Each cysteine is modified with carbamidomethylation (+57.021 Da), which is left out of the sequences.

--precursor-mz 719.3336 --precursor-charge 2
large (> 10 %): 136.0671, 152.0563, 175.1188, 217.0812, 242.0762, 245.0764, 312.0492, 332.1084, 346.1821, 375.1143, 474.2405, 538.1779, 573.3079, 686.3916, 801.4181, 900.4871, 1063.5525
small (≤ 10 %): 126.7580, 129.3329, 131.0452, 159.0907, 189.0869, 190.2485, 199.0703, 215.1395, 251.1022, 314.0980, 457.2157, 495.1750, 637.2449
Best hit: [+43.0058]-SEDYVDIVQGNR (good, 85%) / something unlisted (speculative, 15%)
Formula: C59H92N18O24
Monoisotopic mass: 1436.6532 Da
Backbone bonds with an ion: 9 of 11
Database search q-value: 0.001
Protein: Procollagen-lysine,2-oxoglutarate 5-dioxygenase 2 (PLOD2, O00469)
Position in protein: 441-452
Organism: Homo sapiens
Neutral mass: 1436.653 Da
Fragment matches: b1 (131.05), y1 (175.12), int(ED-28) (217.08), b2-18 (242.08), int(ED) (245.08), y3 (346.18), b3 (375.11), y4-17 (457.22), y4 (474.24), b4 (538.18), y5 (573.31), b5 (637.24), y6 (686.39), y7 (801.42), y8 (900.49), y9 (1063.55)

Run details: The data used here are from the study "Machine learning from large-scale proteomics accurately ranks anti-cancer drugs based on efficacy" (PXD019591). The sample comes from Homo sapiens. The sample: material: cancer cell line. Proteins were cut into peptides with trypsin. The data come from Q Exactive Plus.